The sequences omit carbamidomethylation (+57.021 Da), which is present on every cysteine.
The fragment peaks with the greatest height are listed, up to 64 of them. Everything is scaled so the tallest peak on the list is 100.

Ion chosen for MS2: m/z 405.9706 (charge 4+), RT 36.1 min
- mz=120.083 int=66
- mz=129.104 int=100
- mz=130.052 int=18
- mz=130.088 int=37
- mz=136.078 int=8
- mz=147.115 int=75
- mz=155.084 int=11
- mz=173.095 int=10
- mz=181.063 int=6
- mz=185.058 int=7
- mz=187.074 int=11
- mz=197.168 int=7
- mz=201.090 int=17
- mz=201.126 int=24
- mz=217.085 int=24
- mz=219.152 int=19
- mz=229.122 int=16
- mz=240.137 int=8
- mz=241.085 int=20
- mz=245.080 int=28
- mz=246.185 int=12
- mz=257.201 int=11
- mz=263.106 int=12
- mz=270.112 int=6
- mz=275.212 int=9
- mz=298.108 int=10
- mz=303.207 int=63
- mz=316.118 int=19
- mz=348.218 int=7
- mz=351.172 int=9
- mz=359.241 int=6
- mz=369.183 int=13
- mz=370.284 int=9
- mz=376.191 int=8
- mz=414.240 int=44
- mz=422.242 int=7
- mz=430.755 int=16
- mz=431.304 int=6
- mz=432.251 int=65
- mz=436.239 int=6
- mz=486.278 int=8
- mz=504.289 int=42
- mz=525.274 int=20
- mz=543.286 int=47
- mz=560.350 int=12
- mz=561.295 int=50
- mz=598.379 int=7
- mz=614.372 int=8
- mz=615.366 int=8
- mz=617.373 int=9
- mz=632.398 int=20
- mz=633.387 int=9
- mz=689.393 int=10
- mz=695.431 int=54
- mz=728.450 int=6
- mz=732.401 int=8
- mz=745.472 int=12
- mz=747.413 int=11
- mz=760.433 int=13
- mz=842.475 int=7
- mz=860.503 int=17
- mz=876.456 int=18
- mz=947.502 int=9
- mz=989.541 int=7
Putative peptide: KKIFDIDEAEEGVK
Confidence in the match: very strong
Modifications: none | Molecular formula: C72H117N17O25 | Mass error: +7.8 ppm | Backbone bonds with an ion: 10 of 13 | Source protein: Eukaryotic translation initiation factor 2 subunit 2 (EIF2S2, P20042) | Protein positions: 86-99 | Species: Homo sapiens | Neutral mass: 1619.853 Da | Residues the ladder does not order: F4-I6
Peaks accounted for:
y1: 147.115
y2: 246.185
y3: 303.207
y4: 432.251
y5: 561.295
b2: 257.201
b2²⁺: 129.104
b3: 370.284
b6: 745.472
b7: 860.503
b7²⁺: 430.755
b8: 989.541
y1-NH3: 130.088
y4-H2O: 414.240
y5-H2O: 543.286
b5-H2O: 614.372
b6-NH3: 728.450
b7-NH3²⁺: 422.242
int. EA-CO: 173.095
int. EG: 187.074
int. EA: 201.090
int. DI-CO: 201.126
int. DE-CO: 217.085
int. DI: 229.122
int. DE: 245.080
int. FD: 263.106
int. DEA-H2O: 298.108
int. DEA: 316.118
int. IFD: 376.191
int. KIFD: 504.289
imm. F: 120.083

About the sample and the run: Source organism: Homo sapiens. Acquired with HCD fragmentation.